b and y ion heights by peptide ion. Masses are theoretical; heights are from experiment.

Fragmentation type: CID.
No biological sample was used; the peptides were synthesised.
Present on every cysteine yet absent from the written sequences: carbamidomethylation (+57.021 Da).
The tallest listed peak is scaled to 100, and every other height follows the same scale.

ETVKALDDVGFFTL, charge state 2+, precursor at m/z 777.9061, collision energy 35
	231.098 / 1 b2
	233.150 / 10 y2
	330.166 / 4 b3
	380.218 / 20 y3
	458.261 / 4 b4
	486.256 / 1 b9++
	514.767 / 4 b10++
	527.286 / 5 y4
	529.298 / 4 b5
	584.308 / 44 y5
	588.301 / 13 b11++
	613.327 / 2 y11++
	642.382 / 37 b6
	661.835 / 32 b12++
	662.861 / 19 y12++
	683.376 / 19 y6
	712.359 / 89 b13++
	713.385 / 6 y13++
	757.409 / 20 b7
	798.403 / 9 y7
	872.436 / 16 b8
	913.430 / 28 y8
	971.504 / 100 b9
	1026.514 / 6 y9
	1028.526 / 16 b10
	1097.551 / 9 y10
	1175.594 / 73 b11
	1225.646 / 6 y11
	1322.663 / 49 b12
	1324.715 / 6 y12
	1423.710 / 1 b13

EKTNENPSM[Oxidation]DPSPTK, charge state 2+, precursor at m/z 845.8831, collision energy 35
	248.160 / 1 y2
	258.145 / 1 b2
	345.213 / 15 y3
	359.193 / 1 b3
	396.184 / 1 y7++
	407.190 / 1 b7++
	432.245 / 2 y4
	473.235 / 1 b4
	488.226 / 1 y9++
	529.298 / 100 y5
	545.248 / 1 y10++
	602.278 / 4 b5
	609.769 / 1 y11++
	644.325 / 6 y6
	666.790 / 1 y12++
	716.321 / 10 b6
	717.314 / 4 y13++
	722.306 / 1 b13++
	772.830 / 2 b14++
	781.362 / 5 y14++
	791.360 / 3 y7
	813.374 / 1 b7
	878.392 / 4 y8
	900.406 / 1 b8
	975.445 / 48 y9
	1047.441 / 2 b9
	1089.488 / 27 y10
	1162.468 / 99 b10
	1218.531 / 6 y11
	1259.521 / 1 b11
	1332.574 / 6 y12
	1346.553 / 4 b12
	1433.621 / 12 y13
	1443.606 / 1 b13
	1544.653 / 1 b14

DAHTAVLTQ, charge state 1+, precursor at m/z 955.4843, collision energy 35
	324.130 / 3 b3
	361.208 / 1 y3
	425.178 / 6 b4
	460.277 / 2 y4
	496.215 / 25 b5
	531.314 / 1 y5
	595.283 / 90 b6
	632.361 / 4 y6
	708.367 / 100 b7
	769.420 / 22 y7
	809.415 / 83 b8
	840.457 / 6 y8

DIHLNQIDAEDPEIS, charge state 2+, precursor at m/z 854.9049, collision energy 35
	348.177 / 1 y3
	366.177 / 1 b3
	445.229 / 11 y4
	475.241 / 1 b8++
	479.261 / 1 b4
	510.759 / 1 b9++
	560.256 / 8 y5
	575.280 / 1 b10++
	593.304 / 1 b5
	632.794 / 1 b11++
	681.320 / 2 b12++
	689.299 / 3 y6
	721.363 / 4 b6
	745.842 / 32 b13++
	760.336 / 3 y7
	797.391 / 1 y14++
	802.384 / 100 b14++
	834.447 / 11 b7
	875.363 / 3 y8
	949.474 / 7 b8
	988.447 / 2 y9
	1020.511 / 5 b9
	1116.505 / 1 y10
	1149.553 / 21 b10
	1230.548 / 1 y11
	1264.580 / 26 b11
	1343.633 / 1 y12
	1361.633 / 1 b12
	1480.691 / 1 y13
	1490.676 / 4 b13
	1593.776 / 1 y14
	1603.760 / 1 b14

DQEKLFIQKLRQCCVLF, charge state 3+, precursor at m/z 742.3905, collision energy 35
	244.093 / 3 b2
	251.119 / 1 b4++
	279.170 / 7 y2
	373.135 / 4 b3
	378.239 / 1 y3
	381.195 / 1 b6++
	437.737 / 1 b7++
	491.733 / 1 y7++
	501.230 / 4 b4
	501.766 / 4 b8++
	538.269 / 2 y4
	548.276 / 2 y8++
	565.814 / 2 b9++
	612.323 / 6 y9++
	614.314 / 9 b5
	622.356 / 3 b10++
	676.352 / 6 y10++
	698.300 / 28 y5
	700.406 / 9 b11++
	732.894 / 2 y11++
	761.383 / 9 b6
	764.436 / 5 b12++
	806.429 / 9 y12++
	826.359 / 1 y6
	844.451 / 14 b13++
	862.971 / 13 y13++
	874.467 / 10 b7
	924.466 / 12 b14++
	927.018 / 14 y14++
	974.001 / 100 b15++
	982.460 / 6 y7
	991.539 / 18 y15++
	1002.525 / 5 b8
	1030.543 / 49 b16++
	1055.569 / 1 y16++
	1095.544 / 3 y8
	1130.620 / 2 b9
	1223.639 / 1 y9
	1243.704 / 1 b10
	1351.697 / 1 y10
	1399.806 / 1 b11
	1464.781 / 1 y11
	1527.864 / 1 b12
	1611.850 / 1 y12
	1687.895 / 1 b13

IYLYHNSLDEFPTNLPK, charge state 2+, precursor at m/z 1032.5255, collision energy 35
	357.250 / 4 y3
	390.239 / 7 b3
	471.293 / 3 y4
	553.302 / 3 b4
	572.340 / 3 y5
	587.311 / 1 y10++
	669.393 / 90 y6
	690.361 / 27 b5
	698.333 / 1 b11++
	756.378 / 46 y13++
	804.404 / 29 b6
	816.461 / 52 y7
	854.404 / 5 b14++
	891.436 / 17 b7
	910.946 / 22 b15++
	945.504 / 65 y8
	1004.520 / 27 b8
	1060.531 / 31 y9
	1119.547 / 68 b9
	1173.615 / 21 y10
	1248.589 / 50 b10
	1260.647 / 50 y11
	1374.690 / 84 y12
	1395.658 / 100 b11
	1492.711 / 2 b12
	1511.749 / 49 y13
	1593.758 / 4 b13
	1787.896 / 1 y15
	1820.885 / 51 b15
	1917.938 / 1 b16

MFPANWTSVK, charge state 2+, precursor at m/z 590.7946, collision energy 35
	246.181 / 1 y2
	279.116 / 14 b2
	310.674 / 1 y5++
	333.213 / 1 y3
	376.169 / 1 b3
	403.214 / 1 y7++
	434.261 / 1 y4
	447.206 / 1 b4
	451.740 / 100 y8++
	525.274 / 3 y9++
	561.249 / 1 b5
	620.340 / 1 y5
	734.383 / 2 y6
	747.328 / 1 b6
	805.420 / 2 y7
	848.376 / 1 b7
	902.473 / 66 y8
	935.408 / 1 b8
	1034.476 / 1 b9
	1049.542 / 1 y9

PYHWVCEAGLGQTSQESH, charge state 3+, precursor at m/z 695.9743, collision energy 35
	243.109 / 5 y2
	250.609 / 1 y4++
	261.123 / 1 b2
	292.634 / 1 b4++
	294.125 / 1 y5++
	342.169 / 1 b5++
	344.648 / 1 y6++
	372.151 / 10 y3
	398.182 / 5 b3
	408.678 / 6 y7++
	437.188 / 5 y8++
	486.705 / 10 b7++
	493.731 / 10 y9++
	500.210 / 14 y4
	522.224 / 32 b8++
	522.241 / 32 y10++
	550.735 / 29 b9++
	557.760 / 9 y11++
	584.262 / 5 b4
	587.242 / 55 y5
	607.277 / 93 b10++
	622.281 / 15 y12++
	635.787 / 37 b11++
	688.290 / 54 y6
	750.340 / 56 b13++
	751.831 / 4 y14++
	793.856 / 19 b14++
	816.348 / 23 y7
	843.361 / 5 b6
	844.870 / 4 y15++
	857.886 / 13 b15++
	873.370 / 100 y8
	913.400 / 8 y16++
	922.407 / 18 b16++
	965.923 / 8 b17++
	972.403 / 8 b7
	986.454 / 9 y9
	994.931 / 1 y17++
	1043.440 / 32 b8
	1043.475 / 32 y10
	1100.462 / 27 b9
	1114.512 / 3 y11
	1213.546 / 23 b10
	1243.555 / 1 y12
	1270.567 / 6 b11

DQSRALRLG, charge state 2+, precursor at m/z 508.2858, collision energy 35
	189.123 / 1 y2
	244.093 / 2 b2
	244.117 / 2 b4++
	265.176 / 1 y5++
	279.635 / 1 b5++
	331.125 / 1 b3
	336.177 / 1 b6++
	343.227 / 1 y6++
	345.224 / 2 y3
	386.743 / 2 y7++
	414.228 / 10 b7++
	450.772 / 100 y8++
	458.309 / 3 y4
	470.770 / 14 b8++
	487.226 / 2 b4
	529.346 / 5 y5
	558.263 / 1 b5
	671.347 / 2 b6
	685.447 / 1 y6
	772.479 / 1 y7
	827.448 / 1 b7
	900.537 / 1 y8
	940.532 / 1 b8

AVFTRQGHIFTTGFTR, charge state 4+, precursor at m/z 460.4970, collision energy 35
	138.587 / 1 y2++
	171.113 / 7 b2
	175.119 / 5 y1
	212.121 / 6 y3++
	240.632 / 12 y4++
	276.167 / 18 y2
	288.169 / 1 b5++
	291.156 / 9 y5++
	299.828 / 1 b8+++
	318.181 / 1 b3
	352.198 / 1 b6++
	360.526 / 2 y9+++
	379.533 / 1 y10+++
	386.545 / 3 b10+++
	419.229 / 1 b4
	420.228 / 5 b11+++
	422.219 / 1 y11+++
	423.235 / 21 y3
	471.756 / 1 y8++
	472.918 / 1 b13+++
	474.253 / 2 y12+++
	480.257 / 39 y4
	505.780 / 2 b9++
	507.936 / 4 y13+++
	521.940 / 4 b14+++
	555.623 / 3 b15+++
	556.958 / 100 y14+++
	575.330 / 1 b5
	579.314 / 5 b10++
	581.304 / 6 y5
	589.981 / 6 y15+++
	629.838 / 15 b11++
	632.825 / 2 y11++
	680.362 / 29 b12++
	682.352 / 1 y6
	703.389 / 1 b6
	708.873 / 26 b13++
	710.876 / 2 y12++
	761.400 / 1 y13++
	782.407 / 1 b14++
	829.420 / 1 y7
	897.469 / 1 b8
	942.504 / 1 y8

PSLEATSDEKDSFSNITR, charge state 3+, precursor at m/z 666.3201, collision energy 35
	252.150 / 1 y4++
	276.167 / 3 y2
	298.176 / 6 b3
	369.201 / 3 y6++
	389.251 / 8 y3
	412.717 / 1 y7++
	427.219 / 14 b4
	470.230 / 4 y8++
	498.256 / 13 b5
	503.294 / 9 y4
	534.278 / 13 y9++
	587.267 / 15 b11++
	590.326 / 68 y5
	598.799 / 70 y10++
	599.304 / 70 b6
	630.783 / 19 b12++
	656.312 / 18 y11++
	699.828 / 24 y12++
	704.317 / 1 b13++
	737.394 / 18 y6
	747.833 / 8 b14++
	750.352 / 44 y13++
	785.871 / 59 y14++
	801.362 / 35 b8
	804.855 / 7 b15++
	824.426 / 20 y7
	850.392 / 73 y15++
	861.397 / 5 b16++
	906.934 / 98 y16++
	911.921 / 12 b17++
	930.405 / 10 b9
	939.453 / 36 y8
	950.450 / 100 y17++
	1058.500 / 1 b10
	1067.548 / 4 y9
	1173.527 / 1 b11
	1196.591 / 1 y10
	1398.650 / 1 y12

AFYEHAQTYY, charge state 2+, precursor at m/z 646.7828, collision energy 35
	182.081 / 1 y1
	219.113 / 4 b2
	345.145 / 24 y2
	382.176 / 3 b3
	424.190 / 1 b7++
	446.192 / 27 y3
	474.714 / 3 b8++
	511.219 / 2 b4
	537.730 / 8 y8++
	556.246 / 100 b9++
	574.251 / 2 y4
	611.264 / 3 y9++
	719.315 / 5 b6
	782.347 / 2 y6
	847.373 / 56 b7
	911.389 / 3 y7
	948.421 / 49 b8
	1074.453 / 11 y8
	1111.484 / 56 b9